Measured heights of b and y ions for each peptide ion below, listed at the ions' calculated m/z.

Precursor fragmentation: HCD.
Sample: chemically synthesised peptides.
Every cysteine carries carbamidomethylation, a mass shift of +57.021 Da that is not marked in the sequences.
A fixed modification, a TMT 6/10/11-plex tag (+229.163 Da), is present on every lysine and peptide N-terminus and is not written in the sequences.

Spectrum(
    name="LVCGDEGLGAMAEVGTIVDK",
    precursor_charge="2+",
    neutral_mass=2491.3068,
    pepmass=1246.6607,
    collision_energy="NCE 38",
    mz=[343.254, 376.276, 442.323, 491.303, 590.371, 602.353, 659.375, 703.455, 774.402, 804.503, 861.524, 903.444, 960.466, 1073.550, 1089.635, 1130.571, 1160.672, 1201.608, 1291.713, 1332.649, 1403.686, 1419.771, 1532.729],
    intensity=[46, 100, 32, 26, 25, 12, 8, 8, 36, 7, 30, 9, 16, 19, 7, 17, 9, 17, 8, 8, 6, 13, 7],
    assignment=["b1", "y1", "b2", "y2", "y3", "b3", "b4", "y4", "b5", "y5", "y6", "b6", "b7", "b8", "y8", "b9", "y9", "b10", "y10", "b11", "b12", "y12", "b13"]
)

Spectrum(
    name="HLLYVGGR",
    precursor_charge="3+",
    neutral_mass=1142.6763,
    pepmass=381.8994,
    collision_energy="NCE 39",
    mz=[175.119, 184.118, 232.140, 240.660, 289.162, 367.229, 388.230, 389.235, 480.313, 551.294, 593.397, 664.378],
    intensity=[14, 6, 2, 2, 27, 100, 27, 5, 38, 20, 8, 2],
    assignment=["y1", "b1^2", "y2", "b2^2", "y3", "b1", "y4", "y7^2", "b2", "y5", "b3", "y6"]
)

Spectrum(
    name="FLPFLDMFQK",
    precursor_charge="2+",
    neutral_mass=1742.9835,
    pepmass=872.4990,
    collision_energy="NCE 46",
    mz=[376.276, 377.239, 490.323, 504.334, 587.375, 651.403, 734.444, 782.443, 847.528, 897.470, 962.555, 1010.554, 1254.675],
    intensity=[17, 100, 30, 11, 2, 8, 5, 8, 1, 3, 7, 2, 1],
    assignment=["y1", "b1", "b2", "y2", "b3", "y3", "b4", "y4", "b5", "y5", "b6", "y6", "y8"]
)

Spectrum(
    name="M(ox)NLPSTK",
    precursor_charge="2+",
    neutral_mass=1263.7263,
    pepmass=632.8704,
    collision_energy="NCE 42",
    mz=[331.208, 376.276, 377.206, 477.323, 491.249, 564.355, 604.333, 661.408, 774.492, 888.535],
    intensity=[2, 25, 7, 15, 11, 10, 6, 100, 10, 12],
    assignment=["y4^2", "y1", "b1", "y2", "b2", "y3", "b3", "y4", "y5", "y6"]
)

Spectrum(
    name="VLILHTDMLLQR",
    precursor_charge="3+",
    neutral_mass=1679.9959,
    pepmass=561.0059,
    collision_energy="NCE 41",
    mz=[175.119, 303.178, 329.239, 403.279, 416.262, 442.323, 453.802, 507.263, 511.316, 529.346, 555.407, 576.836, 660.386, 668.491, 775.413, 876.461, 1013.520, 1126.604],
    intensity=[29, 5, 37, 7, 10, 100, 4, 3, 23, 10, 100, 3, 39, 52, 23, 40, 7, 2],
    assignment=["y1", "y2", "b1", "b5^2", "y3", "b2", "b6^2", "y8^2", "b7^2", "y4", "b3", "b8^2", "y5", "b4", "y6", "y7", "y8", "y9"]
)

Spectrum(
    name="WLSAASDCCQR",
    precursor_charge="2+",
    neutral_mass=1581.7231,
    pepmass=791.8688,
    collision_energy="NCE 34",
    mz=[175.119, 303.178, 416.250, 529.334, 616.366, 623.239, 687.403, 738.266, 758.440, 825.298, 845.472, 896.335, 960.499, 967.372, 1054.404, 1167.488],
    intensity=[40, 7, 72, 31, 27, 100, 29, 8, 27, 13, 12, 18, 41, 18, 36, 40],
    assignment=["y1", "y2", "b1", "b2", "b3", "y4", "b4", "y5", "b5", "y6", "b6", "y7", "b7", "y8", "y9", "y10"]
)

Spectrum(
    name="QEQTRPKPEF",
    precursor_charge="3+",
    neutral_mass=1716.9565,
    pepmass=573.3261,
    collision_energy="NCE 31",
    mz=[120.081, 166.086, 358.229, 392.182, 423.750, 436.743, 487.271, 552.324, 615.330, 616.353, 663.898, 680.875, 716.378, 846.492],
    intensity=[14, 7, 19, 38, 14, 69, 57, 36, 43, 88, 14, 24, 14, 100],
    assignment=["F immonium", "y1", "b1", "y3", "y5^2", "b5^2", "b2", "y7^2", "b3", "y8^2", "b7^2", "y9^2", "b4", "y5"]
)

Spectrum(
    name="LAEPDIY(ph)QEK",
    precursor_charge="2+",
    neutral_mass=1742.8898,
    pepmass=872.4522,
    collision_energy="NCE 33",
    mz=[343.254, 376.276, 414.291, 505.318, 543.334, 601.289, 633.377, 640.387, 755.414, 868.498, 876.407, 989.491, 1111.527, 1201.570, 1239.586, 1330.613, 1368.629, 1401.650],
    intensity=[41, 34, 32, 10, 100, 6, 9, 2, 30, 6, 11, 21, 3, 50, 2, 4, 7, 14],
    assignment=["b1", "y1", "b2", "y2", "b3", "y7^2", "y3", "b4", "b5", "b6", "y4", "y5", "b7", "y7", "b8", "y8", "b9", "y9"]
)

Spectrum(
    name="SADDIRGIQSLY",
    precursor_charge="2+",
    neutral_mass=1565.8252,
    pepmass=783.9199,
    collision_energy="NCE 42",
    mz=[182.081, 295.165, 317.202, 388.239, 444.243, 472.754, 503.266, 593.325, 618.293, 623.340, 636.841, 693.383, 731.377, 836.462, 949.547, 1064.573, 1179.600, 1250.638],
    intensity=[9, 5, 16, 9, 7, 4, 35, 4, 100, 5, 3, 1, 15, 4, 44, 9, 1, 3],
    assignment=["y1", "y2", "b1", "b2", "b6^2", "b7^2", "b3", "b9^2", "b4", "y5", "b10^2", "b11^2", "b5", "y7", "y8", "y9", "y10", "y11"]
)

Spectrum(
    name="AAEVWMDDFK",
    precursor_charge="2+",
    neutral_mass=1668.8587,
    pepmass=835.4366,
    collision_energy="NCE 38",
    mz=[301.207, 372.244, 376.276, 501.287, 523.344, 600.355, 638.371, 753.398, 786.435, 884.439, 917.475, 1032.502, 1070.518, 1147.529, 1169.586, 1294.598, 1298.629, 1369.666],
    intensity=[47, 34, 32, 100, 74, 49, 27, 12, 16, 12, 4, 8, 12, 12, 5, 1, 2, 3],
    assignment=["b1", "b2", "y1", "b3", "y2", "b4", "y3", "y4", "b5", "y5", "b6", "b7", "y6", "b8", "y7", "b9", "y8", "y9"]
)